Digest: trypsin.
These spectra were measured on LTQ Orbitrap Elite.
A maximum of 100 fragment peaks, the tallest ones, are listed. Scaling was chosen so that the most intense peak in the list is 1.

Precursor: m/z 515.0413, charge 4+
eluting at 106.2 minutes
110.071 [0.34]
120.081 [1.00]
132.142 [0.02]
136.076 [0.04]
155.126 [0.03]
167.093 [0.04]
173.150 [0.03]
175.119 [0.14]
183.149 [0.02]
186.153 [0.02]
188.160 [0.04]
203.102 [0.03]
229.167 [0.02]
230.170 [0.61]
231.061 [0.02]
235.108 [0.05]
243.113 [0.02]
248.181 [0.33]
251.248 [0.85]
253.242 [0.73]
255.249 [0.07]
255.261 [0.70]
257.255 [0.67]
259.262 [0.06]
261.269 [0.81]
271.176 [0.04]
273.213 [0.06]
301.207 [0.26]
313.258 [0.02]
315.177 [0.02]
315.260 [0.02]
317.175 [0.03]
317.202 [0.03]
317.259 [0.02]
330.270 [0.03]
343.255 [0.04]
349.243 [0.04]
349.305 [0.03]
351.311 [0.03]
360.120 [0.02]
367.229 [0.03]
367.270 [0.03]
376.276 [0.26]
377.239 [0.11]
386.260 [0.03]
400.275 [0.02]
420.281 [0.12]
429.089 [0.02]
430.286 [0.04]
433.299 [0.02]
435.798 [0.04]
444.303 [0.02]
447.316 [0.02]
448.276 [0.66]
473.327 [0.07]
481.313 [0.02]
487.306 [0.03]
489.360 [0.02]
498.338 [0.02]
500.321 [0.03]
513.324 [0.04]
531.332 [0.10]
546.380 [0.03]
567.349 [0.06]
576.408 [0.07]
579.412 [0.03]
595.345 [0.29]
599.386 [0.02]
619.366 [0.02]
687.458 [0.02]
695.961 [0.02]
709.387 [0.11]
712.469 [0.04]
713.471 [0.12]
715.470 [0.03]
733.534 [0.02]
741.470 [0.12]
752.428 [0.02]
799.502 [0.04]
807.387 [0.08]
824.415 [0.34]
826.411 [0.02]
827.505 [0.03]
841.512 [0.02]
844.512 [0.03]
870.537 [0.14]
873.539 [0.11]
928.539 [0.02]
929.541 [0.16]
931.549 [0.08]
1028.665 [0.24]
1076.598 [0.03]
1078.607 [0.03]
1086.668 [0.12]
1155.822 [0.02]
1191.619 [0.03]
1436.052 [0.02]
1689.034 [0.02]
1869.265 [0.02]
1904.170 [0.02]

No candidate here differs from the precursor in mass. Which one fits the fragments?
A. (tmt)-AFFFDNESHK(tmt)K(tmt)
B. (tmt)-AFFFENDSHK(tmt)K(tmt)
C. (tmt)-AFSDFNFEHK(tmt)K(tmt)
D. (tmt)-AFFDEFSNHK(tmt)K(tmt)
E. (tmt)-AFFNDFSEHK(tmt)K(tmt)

The answer is E. b and y ions matched: 8 for A, 7 for B, 7 for C, 7 for D and 11 for E.

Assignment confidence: 0.99
Assignments:
- F immonium, 120.081
- b2, 448.276
- cleaved tag, 230.170
- b5, 824.415
- H immonium, 110.071
- b3, 595.345
- y1, 376.276
- b1, 301.207
- a2, 420.281
- y5, 1086.668
- b4, 709.387
- b5-17, 807.387
- a3, 567.349
- a1, 273.213
- y3^2+, 435.798
- y4^2+, 500.321
- y2^2+, 367.270
- y2, 733.534